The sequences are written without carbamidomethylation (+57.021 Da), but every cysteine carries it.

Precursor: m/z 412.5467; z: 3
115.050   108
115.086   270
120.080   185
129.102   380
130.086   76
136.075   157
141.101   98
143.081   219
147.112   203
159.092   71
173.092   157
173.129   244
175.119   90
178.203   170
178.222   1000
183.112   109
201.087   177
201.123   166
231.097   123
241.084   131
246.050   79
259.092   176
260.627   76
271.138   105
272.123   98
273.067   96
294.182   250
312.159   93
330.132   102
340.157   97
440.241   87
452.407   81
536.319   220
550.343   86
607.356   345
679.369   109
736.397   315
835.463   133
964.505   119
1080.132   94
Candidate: AAEEVEAK(gg)FK
Assignment confidence: firm
Modifications: a diglycine remnant of ubiquitin on K8 | Elemental formula: C54H86N14O19 | Precursor error: -0.9 ppm | Taxon: Homo sapiens | Precursor neutral mass: 1234.618 Da | Residues whose order the peaks leave open: none
Ion assignments: 147.112 y1, 294.182 y2, 536.319 y3, 607.356 y4, 736.397 y5, 835.463 y6, 964.505 y7, 143.081 b2, 272.123 b3, 129.102 y1-H2O, 130.086 y1-NH3, 115.086 a2, 120.080 imm. F

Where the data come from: The sample was prepared from Homo sapiens. Recorded for this sample: strain: HEK293T; material: cells; extract: K-ε-GG ubiquitin remnant peptide enrichment. Digestion enzyme: trypsin. Instrument: Orbitrap Fusion Lumos; fragmentation: HCD.